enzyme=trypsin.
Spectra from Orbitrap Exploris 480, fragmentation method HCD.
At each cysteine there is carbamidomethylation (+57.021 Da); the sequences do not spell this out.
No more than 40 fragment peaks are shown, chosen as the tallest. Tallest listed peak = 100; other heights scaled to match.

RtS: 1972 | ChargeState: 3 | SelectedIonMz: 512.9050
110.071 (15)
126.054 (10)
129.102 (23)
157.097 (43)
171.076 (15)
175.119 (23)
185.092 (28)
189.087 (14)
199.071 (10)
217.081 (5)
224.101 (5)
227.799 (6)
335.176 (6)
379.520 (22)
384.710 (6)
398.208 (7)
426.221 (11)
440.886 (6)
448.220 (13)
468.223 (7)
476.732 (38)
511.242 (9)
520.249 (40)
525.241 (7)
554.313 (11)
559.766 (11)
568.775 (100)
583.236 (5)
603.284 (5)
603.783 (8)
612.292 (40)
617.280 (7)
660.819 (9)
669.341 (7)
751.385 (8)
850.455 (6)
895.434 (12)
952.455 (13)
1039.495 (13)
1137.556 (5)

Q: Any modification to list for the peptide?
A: No, none to report.

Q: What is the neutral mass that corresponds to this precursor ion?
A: With 1.00728 as the proton mass, (m/z − 1.00728) × 3 = 1535.693 Da.

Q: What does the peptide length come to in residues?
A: The peptide has 14 residues.

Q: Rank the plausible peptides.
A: ESPSPSGPEDKNHR, 0.99

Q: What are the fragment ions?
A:
110.071: H immonium
157.097: internal SP-CO
175.119: y1
185.092: internal SP
189.087: a2
199.071: b2-H2O
217.081: b2
335.176: y5(2+)
426.221: y3
448.220: y7(2+)
468.223: y8-NH3(2+)
476.732: y8(2+)
511.242: y9-H2O(2+)
520.249: y9(2+)
554.313: y4
559.766: y10-H2O(2+)
568.775: y10(2+)
583.236: internal PSGPED
603.284: y11-H2O(2+)
603.783: y11-NH3(2+)
612.292: y11(2+)
660.819: y12(2+)
669.341: y5
895.434: y7
952.455: y8
1039.495: y9

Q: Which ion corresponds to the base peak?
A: The peak at m/z 568.775 belongs to y10(2+), i.e. the last 10 residues (PSGPEDKNHR), charge 2+.